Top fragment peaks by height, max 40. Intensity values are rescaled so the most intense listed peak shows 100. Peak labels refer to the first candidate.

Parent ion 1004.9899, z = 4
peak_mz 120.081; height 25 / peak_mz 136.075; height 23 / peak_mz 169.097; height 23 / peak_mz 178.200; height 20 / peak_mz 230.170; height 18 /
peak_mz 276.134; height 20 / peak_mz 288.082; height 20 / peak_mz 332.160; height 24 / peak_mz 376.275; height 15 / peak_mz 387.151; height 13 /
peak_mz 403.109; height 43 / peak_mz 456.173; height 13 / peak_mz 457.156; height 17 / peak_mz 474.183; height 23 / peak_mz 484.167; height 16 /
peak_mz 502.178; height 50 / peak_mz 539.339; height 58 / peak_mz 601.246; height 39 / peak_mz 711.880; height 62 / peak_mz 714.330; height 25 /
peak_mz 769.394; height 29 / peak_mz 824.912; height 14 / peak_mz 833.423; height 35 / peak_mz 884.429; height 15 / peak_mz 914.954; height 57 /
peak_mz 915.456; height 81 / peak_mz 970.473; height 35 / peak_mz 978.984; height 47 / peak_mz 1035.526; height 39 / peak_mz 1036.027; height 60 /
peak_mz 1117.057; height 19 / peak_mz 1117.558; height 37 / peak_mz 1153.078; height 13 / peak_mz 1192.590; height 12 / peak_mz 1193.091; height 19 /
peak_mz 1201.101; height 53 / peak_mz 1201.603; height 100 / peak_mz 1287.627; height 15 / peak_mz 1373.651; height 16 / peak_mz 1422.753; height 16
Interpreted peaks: 376.275 y1; 539.339 y2; 1422.753 y10; 711.880 y10^2+; 769.394 y11^2+; 833.423 y12^2+; 914.954 y13^2+; 978.984 y14^2+; 1035.526 y15^2+; 1117.057 y16^2+; 1201.101 y18^2+; 288.082 b3; 403.109 b4; 502.178 b5; 601.246 b6; 714.330 b7; 884.429 b9; 824.912 y12-NH3^2+; 970.473 y14-NH3^2+; 1192.590 y18-NH3^2+; 484.167 b5-H2O; 474.183 a5; 169.097 int(PA); 276.134 int(FQ); 332.160 int(PAY); 387.151 int(GDDV); 120.081 imm(F); 136.075 imm(Y); 230.170 intact tag; 915.456 y13^2+ isotope; 1036.027 y15^2+ isotope; 1117.558 y16^2+ isotope; 1193.091 y18-NH3^2+ isotope; 1201.603 y18^2+ isotope
What it could be:
#1 DGDDVVIIGLFQGDGDPAYLQYQDAANNLREDYK[TMT6plex]: 90%
Molecular formula: C174[13C]4H267N44[15N]O61
Calculated mass: 4015.9279 Da
Precursor mass error: +0.7 ppm
Explained intensity: 93%
Bonds covered: 16 of 33
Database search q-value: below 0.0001
Protein match: Protein disulfide-isomerase A4 (Pdia4, P08003)

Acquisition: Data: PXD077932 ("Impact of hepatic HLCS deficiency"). Taxon: Mus musculus. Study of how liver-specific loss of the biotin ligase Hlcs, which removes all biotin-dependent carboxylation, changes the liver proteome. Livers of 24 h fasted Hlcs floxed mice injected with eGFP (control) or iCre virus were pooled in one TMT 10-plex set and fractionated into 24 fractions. The sample: run type: fraction series; material: liver; genotype: Hlcs floxed; time: 24 h fasted; tmt mix: eGFP-injected control and iCre-injected Hlcs liver knockout; fraction: 17. The protease here was trypsin. Fragmentation was carried out by HCD, with Orbitrap Fusion Lumos as the instrument.